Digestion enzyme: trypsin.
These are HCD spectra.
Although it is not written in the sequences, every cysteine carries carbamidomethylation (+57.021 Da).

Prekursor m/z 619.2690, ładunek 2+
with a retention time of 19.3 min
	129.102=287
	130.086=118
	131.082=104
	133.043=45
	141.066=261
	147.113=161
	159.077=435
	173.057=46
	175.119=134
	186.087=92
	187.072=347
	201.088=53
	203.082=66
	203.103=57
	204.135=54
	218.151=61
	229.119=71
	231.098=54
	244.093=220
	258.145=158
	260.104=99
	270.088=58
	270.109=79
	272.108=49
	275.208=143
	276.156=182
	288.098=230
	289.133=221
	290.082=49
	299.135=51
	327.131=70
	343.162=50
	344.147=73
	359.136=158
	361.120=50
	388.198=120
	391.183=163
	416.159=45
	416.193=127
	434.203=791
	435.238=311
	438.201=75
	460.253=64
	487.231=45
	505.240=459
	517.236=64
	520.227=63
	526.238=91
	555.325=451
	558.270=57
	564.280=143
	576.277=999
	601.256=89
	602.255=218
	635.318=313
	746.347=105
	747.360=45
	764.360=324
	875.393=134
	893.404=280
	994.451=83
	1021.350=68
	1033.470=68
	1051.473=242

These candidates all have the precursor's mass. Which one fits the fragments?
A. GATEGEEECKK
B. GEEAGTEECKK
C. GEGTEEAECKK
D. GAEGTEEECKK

C, sequence GEGTEEAECKK. b and y ions that find a matching peak: 4 for A, 7 for B, 12 for C and 4 for D.

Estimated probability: 99%
Interpreted peaks: 159.077 (a2), 187.072 (b2), 764.360 (y6), 635.318 (y5), 435.238 (y3), 129.102 (y1-H2O), 893.404 (y7), 1051.473 (y9), 244.093 (b3), 147.113 (y1), 275.208 (y2), 564.280 (y4), 875.393 (y7-H2O), 130.086 (y1-NH3), 746.347 (y6-H2O), 526.238 (y9++), 994.451 (y8), 438.201 (y7-H2O++), 327.131 (b4-H2O), 1033.470 (y9-H2O), 517.236 (y9-H2O++), 361.120 (internal AEC), 133.043 (immonium C(cam))